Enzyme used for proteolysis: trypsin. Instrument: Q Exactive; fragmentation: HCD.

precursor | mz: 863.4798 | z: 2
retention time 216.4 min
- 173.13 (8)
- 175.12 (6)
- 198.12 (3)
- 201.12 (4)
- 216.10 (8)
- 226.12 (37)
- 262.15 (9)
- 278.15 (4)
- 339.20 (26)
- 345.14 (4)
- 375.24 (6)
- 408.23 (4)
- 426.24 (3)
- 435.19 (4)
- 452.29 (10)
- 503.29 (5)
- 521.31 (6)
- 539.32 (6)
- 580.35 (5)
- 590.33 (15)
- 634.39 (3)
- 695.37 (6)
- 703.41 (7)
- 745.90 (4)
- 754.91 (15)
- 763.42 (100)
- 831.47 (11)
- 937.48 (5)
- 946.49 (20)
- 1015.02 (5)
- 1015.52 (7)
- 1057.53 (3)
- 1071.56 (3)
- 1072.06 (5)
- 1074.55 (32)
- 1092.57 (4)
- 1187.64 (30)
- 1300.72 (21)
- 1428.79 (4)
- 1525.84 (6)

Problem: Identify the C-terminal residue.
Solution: Arginine [R].

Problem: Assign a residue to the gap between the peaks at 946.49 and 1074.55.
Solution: A difference of 128.06 is observed; it matches glutamine (Q), residue mass 128.06.

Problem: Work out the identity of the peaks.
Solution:
- y1, 175.12
- y2, 262.15
- y3, 375.24
- y4, 503.29
- y5, 590.33
- y6, 703.41
- y7, 831.47
- y8, 946.49
- y9, 1074.55
- y10, 1187.64
- y11, 1300.72
- y12, 1428.79
- y13, 1525.84
- y13²⁺, 763.42
- b2, 201.12
- b5, 539.32
- y9-NH3, 1057.53
- y13-NH3²⁺, 754.91
- b4-H2O, 408.23
- b5-H2O, 521.31
- b6-H2O, 634.39
- a2, 173.13
- internal PQ-CO, 198.12
- internal SQ, 216.10
- internal PQ, 226.12
- internal LPQ, 339.20
- internal LPQL, 452.29
- internal PQLLQ, 580.35
- internal PQLLQD, 695.37

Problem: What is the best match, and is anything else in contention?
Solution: SLPQLLQDQLSQLSR, probability 99%